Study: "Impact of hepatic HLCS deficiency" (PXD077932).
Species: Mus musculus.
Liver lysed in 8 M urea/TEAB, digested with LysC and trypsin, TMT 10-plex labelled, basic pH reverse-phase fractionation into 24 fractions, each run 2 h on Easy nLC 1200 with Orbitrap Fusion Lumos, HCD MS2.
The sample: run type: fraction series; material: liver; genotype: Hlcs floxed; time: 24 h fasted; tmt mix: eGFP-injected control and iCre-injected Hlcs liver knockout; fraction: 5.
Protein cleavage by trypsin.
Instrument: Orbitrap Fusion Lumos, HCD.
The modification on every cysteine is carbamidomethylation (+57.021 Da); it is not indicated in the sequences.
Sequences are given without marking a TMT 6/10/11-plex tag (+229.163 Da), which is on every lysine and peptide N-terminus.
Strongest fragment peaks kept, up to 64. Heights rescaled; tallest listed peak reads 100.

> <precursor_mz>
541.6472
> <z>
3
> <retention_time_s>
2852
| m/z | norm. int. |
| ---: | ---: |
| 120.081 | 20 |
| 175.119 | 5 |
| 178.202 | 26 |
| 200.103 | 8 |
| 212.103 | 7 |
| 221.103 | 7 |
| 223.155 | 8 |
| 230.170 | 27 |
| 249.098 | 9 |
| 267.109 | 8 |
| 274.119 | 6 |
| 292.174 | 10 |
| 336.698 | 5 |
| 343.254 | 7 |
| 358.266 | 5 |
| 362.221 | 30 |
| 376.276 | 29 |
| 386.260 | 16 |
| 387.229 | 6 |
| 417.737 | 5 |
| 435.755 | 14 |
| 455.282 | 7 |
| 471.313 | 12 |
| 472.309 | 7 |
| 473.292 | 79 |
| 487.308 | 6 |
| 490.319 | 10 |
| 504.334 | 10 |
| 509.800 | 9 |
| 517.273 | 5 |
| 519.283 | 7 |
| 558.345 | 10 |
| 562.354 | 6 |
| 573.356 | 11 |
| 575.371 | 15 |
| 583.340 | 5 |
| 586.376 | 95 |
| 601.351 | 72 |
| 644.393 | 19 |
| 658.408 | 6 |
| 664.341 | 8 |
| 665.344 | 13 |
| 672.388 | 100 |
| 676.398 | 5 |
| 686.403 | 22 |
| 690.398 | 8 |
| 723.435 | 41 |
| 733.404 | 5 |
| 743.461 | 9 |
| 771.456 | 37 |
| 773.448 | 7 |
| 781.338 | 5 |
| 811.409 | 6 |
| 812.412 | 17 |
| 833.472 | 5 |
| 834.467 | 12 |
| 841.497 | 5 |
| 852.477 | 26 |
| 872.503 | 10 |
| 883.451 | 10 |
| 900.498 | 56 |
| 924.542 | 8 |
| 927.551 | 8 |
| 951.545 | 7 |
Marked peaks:
m/z 200.103: internal-QA
m/z 230.170: cleaved tag
m/z 249.098: internal-EH-H2O
m/z 267.109: internal-EH
m/z 358.266: a2
m/z 362.221: y4++
m/z 376.276: y1
m/z 386.260: b2
m/z 417.737: y5-H2O++
m/z 455.282: b3-H2O
m/z 473.292: b3
m/z 519.283: b8++
m/z 573.356: a4
m/z 583.340: b4-H2O
m/z 586.376: y3
m/z 601.351: b4
m/z 644.393: a5
m/z 672.388: b5
m/z 723.435: y4
m/z 743.461: a6
m/z 771.456: b6
m/z 834.467: y5-H2O
m/z 852.477: y5
m/z 872.503: a7
m/z 900.498: b7
m/z 951.545: y6
Best hit: GVSQAVEHIN[-17.0265]K (prob. 0.60)